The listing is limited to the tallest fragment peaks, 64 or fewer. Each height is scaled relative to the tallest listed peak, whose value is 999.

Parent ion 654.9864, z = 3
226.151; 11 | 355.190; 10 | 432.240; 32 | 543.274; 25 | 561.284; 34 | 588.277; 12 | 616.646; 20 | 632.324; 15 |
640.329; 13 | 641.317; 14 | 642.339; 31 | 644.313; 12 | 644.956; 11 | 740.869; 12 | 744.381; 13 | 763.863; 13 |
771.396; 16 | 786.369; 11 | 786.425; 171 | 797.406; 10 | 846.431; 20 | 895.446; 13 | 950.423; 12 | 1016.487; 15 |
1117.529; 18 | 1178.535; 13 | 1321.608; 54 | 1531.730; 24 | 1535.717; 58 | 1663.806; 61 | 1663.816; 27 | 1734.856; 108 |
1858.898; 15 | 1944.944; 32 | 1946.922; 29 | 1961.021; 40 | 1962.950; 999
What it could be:
* DIAKDVFGTDDPEEVGKK, probability 0.90
Mods: none | Calculated monoisotopic mass: 1961.9582 Da | Precursor error: -10.6 ppm | Share of listed intensity explained: 78% | Cleavages seen: 9 of 17 | Precursor neutral mass: 1961.937 Da
What each peak is:
b5+ 543.274
y17+++ 616.646
int. PEEVGK 640.329
b6+ 642.339
b7-H2O+ 771.396
y7+ 786.425
b8+ 846.431
y9+ 1016.487
y10+ 1117.529
y12+ 1321.608
y14+ 1535.717
y15+ 1663.816
y16+ 1734.856
p+ 1962.950

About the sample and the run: The digestion used trypsin.